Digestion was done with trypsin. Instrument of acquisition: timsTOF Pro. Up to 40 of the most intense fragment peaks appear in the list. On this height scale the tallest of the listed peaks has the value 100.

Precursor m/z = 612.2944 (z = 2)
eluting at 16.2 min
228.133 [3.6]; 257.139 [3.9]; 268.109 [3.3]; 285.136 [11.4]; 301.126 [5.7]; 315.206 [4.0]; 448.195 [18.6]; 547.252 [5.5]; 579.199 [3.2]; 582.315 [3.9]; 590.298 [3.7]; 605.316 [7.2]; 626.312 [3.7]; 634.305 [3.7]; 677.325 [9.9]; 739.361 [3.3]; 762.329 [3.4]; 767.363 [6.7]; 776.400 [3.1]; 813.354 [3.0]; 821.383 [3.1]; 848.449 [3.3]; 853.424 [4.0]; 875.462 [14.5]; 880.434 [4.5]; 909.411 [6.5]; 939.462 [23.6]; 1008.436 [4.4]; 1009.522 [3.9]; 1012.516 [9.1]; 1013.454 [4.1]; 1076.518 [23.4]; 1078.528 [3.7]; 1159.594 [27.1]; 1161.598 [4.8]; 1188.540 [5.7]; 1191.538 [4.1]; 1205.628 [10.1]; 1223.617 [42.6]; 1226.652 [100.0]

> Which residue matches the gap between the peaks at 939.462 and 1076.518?
With a residue mass of 137.059, histidine (H) matches the gap of 137.056.

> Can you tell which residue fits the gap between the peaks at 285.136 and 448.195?
The spacing comes out at 163.059. That corresponds to tyrosine (Y), residue mass 163.063.

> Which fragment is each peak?
257.139: a2
285.136: b2
315.206: y3
448.195: b3
590.298: y6
634.305: b5
677.325: y7
776.400: y8
875.462: y9-CH4SO
939.462: y9
1076.518: y10

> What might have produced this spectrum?
FHYVSAGM[Oxidation]PAK (almost certain, 99%)

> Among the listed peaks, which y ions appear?
y3, y6, y7, y8, y9 and y10.

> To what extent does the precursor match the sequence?
The deviation from the calculated m/z of 612.2975 is -5.1 ppm.

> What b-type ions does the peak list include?
b2, b3 and b5.